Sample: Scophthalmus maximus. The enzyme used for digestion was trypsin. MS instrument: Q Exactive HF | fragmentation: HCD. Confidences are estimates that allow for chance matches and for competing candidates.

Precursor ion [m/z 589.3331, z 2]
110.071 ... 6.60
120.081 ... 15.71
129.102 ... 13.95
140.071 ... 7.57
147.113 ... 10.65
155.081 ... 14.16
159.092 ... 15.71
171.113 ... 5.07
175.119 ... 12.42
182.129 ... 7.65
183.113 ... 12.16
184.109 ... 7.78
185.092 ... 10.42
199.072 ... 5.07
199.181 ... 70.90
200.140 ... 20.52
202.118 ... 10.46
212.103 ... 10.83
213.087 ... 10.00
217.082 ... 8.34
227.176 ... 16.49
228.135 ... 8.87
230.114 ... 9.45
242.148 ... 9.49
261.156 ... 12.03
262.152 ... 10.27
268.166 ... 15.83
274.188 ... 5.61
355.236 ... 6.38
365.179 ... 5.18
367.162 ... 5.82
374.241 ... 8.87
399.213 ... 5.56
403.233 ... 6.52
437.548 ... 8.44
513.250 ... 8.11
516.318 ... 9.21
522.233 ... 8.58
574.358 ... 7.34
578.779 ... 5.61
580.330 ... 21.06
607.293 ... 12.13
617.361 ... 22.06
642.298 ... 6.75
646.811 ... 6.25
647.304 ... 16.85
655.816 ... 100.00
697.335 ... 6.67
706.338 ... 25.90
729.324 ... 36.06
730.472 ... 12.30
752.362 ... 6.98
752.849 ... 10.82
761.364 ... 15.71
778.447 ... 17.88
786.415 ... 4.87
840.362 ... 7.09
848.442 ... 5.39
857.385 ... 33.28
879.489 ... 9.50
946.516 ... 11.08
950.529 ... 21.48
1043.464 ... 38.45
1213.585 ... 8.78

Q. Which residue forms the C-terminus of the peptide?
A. Lysine, written K.

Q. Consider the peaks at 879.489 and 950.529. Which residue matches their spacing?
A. Delta = 71.040; match: alanine (A) (residue mass 71.037).

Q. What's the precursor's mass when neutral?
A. By the relation M = (m/z − 1.00728) × 2, M is 1176.652 Da.

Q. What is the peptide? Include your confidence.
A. QVATGFTVINK
Match probability: 99%

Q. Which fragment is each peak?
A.
- y9, 950.53
- precursor-H2O²⁺, 580.33
- a2, 200.14
- y7, 778.45
- imm F, 120.08
- y1-H2O, 129.10
- y2, 261.16
- y1, 147.11
- y8, 879.49
- b2, 228.14
- y3, 374.24
- y5, 574.36
- b8-H2O, 786.42
Further peaks fit a co-eluting peptide: IIQTPGLWQSENHSR (3+), giving y1 175.12, b2 227.18, y2 262.15, b3 355.24, y3 399.21, y4 513.25, y5 642.30, y6 729.32, y7 857.39, y8 1043.46